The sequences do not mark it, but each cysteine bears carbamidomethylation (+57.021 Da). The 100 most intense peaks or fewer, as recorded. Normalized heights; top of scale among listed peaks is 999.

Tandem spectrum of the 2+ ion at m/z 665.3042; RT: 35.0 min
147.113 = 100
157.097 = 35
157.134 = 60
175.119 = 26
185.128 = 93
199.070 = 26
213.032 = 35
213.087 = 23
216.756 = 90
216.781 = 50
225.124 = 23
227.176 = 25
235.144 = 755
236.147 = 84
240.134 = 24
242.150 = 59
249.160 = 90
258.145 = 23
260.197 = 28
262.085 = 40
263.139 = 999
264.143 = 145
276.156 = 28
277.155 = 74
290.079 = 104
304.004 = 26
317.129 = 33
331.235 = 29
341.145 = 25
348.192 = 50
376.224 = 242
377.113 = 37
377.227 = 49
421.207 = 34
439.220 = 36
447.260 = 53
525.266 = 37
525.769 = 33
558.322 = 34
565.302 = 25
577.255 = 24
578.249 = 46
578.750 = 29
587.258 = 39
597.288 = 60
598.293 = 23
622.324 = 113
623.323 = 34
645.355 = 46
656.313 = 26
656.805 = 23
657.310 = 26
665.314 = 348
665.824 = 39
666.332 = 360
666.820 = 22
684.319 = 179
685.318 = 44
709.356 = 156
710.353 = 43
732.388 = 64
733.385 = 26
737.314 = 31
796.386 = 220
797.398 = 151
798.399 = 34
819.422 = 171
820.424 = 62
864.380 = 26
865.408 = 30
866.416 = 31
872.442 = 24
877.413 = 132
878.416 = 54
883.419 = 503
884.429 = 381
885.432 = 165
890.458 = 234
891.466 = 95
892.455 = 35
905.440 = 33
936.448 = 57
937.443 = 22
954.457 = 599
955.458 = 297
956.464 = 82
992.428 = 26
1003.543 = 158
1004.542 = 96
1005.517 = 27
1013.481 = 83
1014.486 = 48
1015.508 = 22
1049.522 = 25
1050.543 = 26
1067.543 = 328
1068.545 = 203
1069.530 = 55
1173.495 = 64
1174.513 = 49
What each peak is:
  147.113 y1
  157.097 b2
  258.145 y2-H2O
  276.156 y2
  317.129 b3
  421.207 y3-H2O
  439.220 y3
  578.249 y10-H2O++
  578.750 y10-H2O++ 13C
  587.258 y10++
  597.288 y5
  598.293 y5 13C
  684.319 y6
  685.318 y6 13C
  866.416 y8-H2O
  1013.481 y9
  1014.486 y9 13C
  1173.495 y10
Ranking: {"GVCESISGTYEK": "good, 90%"}
PTMs: only the fixed ones; Molecular formula: C55H88N14O22S; Calculated mass: 1328.5918 Da; Intensity explained: 9%; Backbone bonds with an ion: 7 of 11; Residues the ladder does not order: G1-V2, E4-I6, G8-T9
Probably co-isolated: VYIASSSGSM[+15.9949]AIK/2 at m/z 665.34, with y2 260.197, b2 263.139, y3 331.235, b3 376.224, b4 447.260, y5 565.302, y6 622.324, y7 709.356, y8 796.386, y9 883.419, y10 954.457, y11 1067.543

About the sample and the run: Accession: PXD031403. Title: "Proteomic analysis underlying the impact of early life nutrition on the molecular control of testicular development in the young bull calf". The specimen is from Bos taurus. Sample details: material: testes parenchyma. Peptides were generated by digestion with trypsin. Spectra were recorded on Q Exactive using HCD fragmentation.